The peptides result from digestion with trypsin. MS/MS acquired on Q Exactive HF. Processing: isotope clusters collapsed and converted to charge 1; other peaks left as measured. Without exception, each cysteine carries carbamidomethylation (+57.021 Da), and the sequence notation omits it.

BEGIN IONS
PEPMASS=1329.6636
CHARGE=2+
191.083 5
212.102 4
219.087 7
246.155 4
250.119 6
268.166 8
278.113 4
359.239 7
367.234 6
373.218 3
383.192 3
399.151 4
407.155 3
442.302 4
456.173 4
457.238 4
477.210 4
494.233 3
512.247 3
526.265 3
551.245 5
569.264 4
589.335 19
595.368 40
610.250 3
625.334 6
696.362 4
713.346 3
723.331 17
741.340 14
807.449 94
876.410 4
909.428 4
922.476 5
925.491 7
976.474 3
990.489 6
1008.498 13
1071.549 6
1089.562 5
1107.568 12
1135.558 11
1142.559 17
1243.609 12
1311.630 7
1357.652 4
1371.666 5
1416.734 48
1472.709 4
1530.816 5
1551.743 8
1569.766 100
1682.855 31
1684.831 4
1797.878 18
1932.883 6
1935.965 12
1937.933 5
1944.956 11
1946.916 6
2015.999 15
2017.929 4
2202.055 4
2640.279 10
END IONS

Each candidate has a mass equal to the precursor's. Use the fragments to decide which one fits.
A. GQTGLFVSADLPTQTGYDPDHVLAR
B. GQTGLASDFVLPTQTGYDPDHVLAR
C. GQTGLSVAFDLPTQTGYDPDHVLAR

Answer: C
A count of matched b and y ions gives 16 for A, 15 for B and 19 for C.

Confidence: 99%
Marked peaks:
mz,ion
246.155,y2
359.239,y3
457.238,b5
526.265,b6-H2O
595.368,y5
625.334,b7-H2O
696.362,b8-H2O
807.449,y7
922.476,y8
976.474,b10
1008.498,y18(2+)
1071.549,b11-H2O
1089.562,b11
1142.559,y10
1243.609,y11
1371.666,y12
1472.709,y13
1551.743,y14-H2O
1569.766,y14
1682.855,y15
1797.878,y16
1944.956,y17
2015.999,y18
2202.055,y20